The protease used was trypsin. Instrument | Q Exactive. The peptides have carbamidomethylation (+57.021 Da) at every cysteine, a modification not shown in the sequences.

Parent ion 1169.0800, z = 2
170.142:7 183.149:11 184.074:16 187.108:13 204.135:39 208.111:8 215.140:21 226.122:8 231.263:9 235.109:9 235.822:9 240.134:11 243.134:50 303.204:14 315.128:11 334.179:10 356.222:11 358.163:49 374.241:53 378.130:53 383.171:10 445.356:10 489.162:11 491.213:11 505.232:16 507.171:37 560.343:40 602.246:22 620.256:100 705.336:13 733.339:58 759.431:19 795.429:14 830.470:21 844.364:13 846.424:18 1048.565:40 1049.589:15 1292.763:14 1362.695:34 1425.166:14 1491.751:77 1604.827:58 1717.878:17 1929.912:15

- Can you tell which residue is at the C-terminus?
  K, lysine.

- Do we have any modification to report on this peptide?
  Nope.

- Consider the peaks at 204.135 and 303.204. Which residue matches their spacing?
  Between the peaks lies a gap of 99.069, matching valine (V), for which the residue mass is 99.068.

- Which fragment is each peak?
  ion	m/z
y2 +GK	204.14
y3 +V	303.20
y4 +A	374.24
y6 +SV	560.34
y8 +AQ	759.43
y9 +A	830.47
y11 +AF	1048.57
y14 +ANE	1362.70
y15 +E	1491.75
y16 +I	1604.83
y17 +I	1717.88
b2 +IE	243.13
b3 +D	358.16
b4 +F	505.23
b5 +D	620.26
b6 +I	733.34
b7 +I	846.42
y2-NH3	187.11
b5-H2O	602.25
a2	215.14
EAN internal	315.13
DFD internal	378.13
DFDI internal	491.21
EDFD internal	507.17

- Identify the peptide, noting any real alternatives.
  * IEDFDIIEANEAFAAQSVAVGK, probability 99%

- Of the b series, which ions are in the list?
  b2, b3, b4, b5, b6 and b7.

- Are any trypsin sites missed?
  Count: 0.